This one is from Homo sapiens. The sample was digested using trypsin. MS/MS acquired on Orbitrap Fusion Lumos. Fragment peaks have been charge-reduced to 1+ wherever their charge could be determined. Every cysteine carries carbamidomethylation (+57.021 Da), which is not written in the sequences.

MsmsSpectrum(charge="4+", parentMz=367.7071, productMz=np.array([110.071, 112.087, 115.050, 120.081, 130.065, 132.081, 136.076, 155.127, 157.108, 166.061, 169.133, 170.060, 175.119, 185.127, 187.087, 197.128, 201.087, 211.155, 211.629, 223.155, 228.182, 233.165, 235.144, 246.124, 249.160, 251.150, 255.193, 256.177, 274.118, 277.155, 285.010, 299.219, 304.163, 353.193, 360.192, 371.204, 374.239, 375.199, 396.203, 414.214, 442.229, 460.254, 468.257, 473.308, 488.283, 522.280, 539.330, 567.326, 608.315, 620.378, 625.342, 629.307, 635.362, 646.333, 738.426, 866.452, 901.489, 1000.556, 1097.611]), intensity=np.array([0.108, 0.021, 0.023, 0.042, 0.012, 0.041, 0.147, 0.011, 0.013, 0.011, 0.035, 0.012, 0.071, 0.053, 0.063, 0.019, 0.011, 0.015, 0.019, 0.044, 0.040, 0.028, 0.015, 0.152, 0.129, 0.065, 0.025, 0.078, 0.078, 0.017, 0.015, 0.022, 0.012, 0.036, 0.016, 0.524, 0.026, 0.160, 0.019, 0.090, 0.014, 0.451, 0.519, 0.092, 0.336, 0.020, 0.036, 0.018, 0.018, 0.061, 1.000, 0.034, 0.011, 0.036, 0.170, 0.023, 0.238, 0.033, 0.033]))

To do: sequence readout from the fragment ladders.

At charge 4+, a precursor m/z of 367.7071 gives a neutral mass of 1466.799 Da.

y ladder from the C-terminus, baseline water + proton = 19.018:
y1 175.119: +156.101 = R
y2 304.163: +129.044 = E
y3 375.199: +71.036 = A
y4 488.283: +113.084 = L/I
y5 625.342: +137.059 = H
y6 738.426: +113.084 = L/I
y7 901.489: +163.063 = Y
y8 1000.556: +99.067 = V
y9 1097.611: +97.055 = P
Taking the last y ion from MH+ leaves 370.20 = a gap of unknown composition

Take a proton (1.007) as the start and read the b series from the N-terminus:
b2 256.177: +255.170 = possibly R + V
b3 371.204: +115.027 = D
b4 468.257: +97.053 = P
b5 567.326: +99.069 = V

Reading, N- to C-terminus: [255.170]DPVYLHLAER (unresolved stretches are given as masses). Leu and Ile weigh the same, so both are written L.

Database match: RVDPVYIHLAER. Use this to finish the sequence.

255.170 Da is RV, whose residues add up to 255.170.
Calculated mass 1466.799 Da; observed 1466.799 Da.

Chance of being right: 99%
Fragment annotation:
* 110.071 = Imm-H
* 112.087 = Imm-R-NH3
* 120.081 = b2-NH3^2
* 136.076 = Imm-Y
* 157.108 = y1-H2O
* 169.133 = internal PV-CO
* 175.119 = y1
* 185.127 = internal LA
* 197.128 = internal PV
* 201.087 = internal AE
* 223.155 = internal IH-CO
* 228.182 = a2
* 249.160 = internal YI-CO
* 251.150 = internal IH
* 256.177 = b2
* 277.155 = internal YI
* 304.163 = y2
* 353.193 = b3-H2O
* 360.192 = internal PVY
* 371.204 = b3
* 375.199 = y3
* 414.214 = internal YIH
* 468.257 = b4
* 488.283 = y4
* 539.330 = a5
* 567.326 = b5
* 608.315 = y5-NH3
* 625.342 = y5
* 738.426 = y6
* 901.489 = y7
* 1000.556 = y8
* 1097.611 = y9